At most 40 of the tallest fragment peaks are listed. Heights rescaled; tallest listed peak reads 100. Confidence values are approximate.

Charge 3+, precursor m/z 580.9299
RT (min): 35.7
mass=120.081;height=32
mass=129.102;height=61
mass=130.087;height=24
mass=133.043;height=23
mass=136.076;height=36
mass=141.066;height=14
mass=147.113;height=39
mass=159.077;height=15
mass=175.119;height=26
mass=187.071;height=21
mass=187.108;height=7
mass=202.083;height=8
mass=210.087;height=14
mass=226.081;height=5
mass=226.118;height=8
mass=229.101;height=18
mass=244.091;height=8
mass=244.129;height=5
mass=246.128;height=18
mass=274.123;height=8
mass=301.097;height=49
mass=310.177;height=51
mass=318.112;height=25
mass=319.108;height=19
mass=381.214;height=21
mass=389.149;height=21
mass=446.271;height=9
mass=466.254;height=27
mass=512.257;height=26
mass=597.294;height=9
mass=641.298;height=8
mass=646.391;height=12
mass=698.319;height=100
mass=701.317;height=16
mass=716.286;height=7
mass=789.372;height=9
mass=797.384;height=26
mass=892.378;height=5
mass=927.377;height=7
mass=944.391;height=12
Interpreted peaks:
mz,ion
129.102,y1-H2O
130.087,y1-NH3
136.076,immonium Y
147.113,y1
159.077,int. GE-CO
187.071,int. GE
187.108,a2
226.081,int. NE-H2O
244.091,int. NE
244.129,int. DK
310.177,y2
318.112,int. GEM
381.214,y3
389.149,int. GEMA
512.257,y4
641.298,y5
698.319,y6
701.317,b6
797.384,y7
927.377,b8-NH3
944.391,b8
Sequence: VDKDNENEVGEMAYK (confident)
Mods: none
Error: +0.4 ppm
Intensity explained: 63%
Backbone bonds with an ion: 8 of 14
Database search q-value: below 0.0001
Residues whose order the peaks leave open: V1-E6, N7-E8

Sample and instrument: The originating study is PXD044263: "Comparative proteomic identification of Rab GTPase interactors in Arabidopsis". The sample originates from Arabidopsis thaliana. Experimental condition: strain: Col-0; material: roots; treatment: naphthyl acetic acid; dose: 5 µM; time: 3 days after treatment (17 days growth); medium: 0.3x Murashige and Skoog, 1% sucrose, liquid; extract: anti-GFP co-immunoprecipitation of crosslinked microsomes. Digestion of the proteins employed trypsin. The measurements were made on Q Exactive.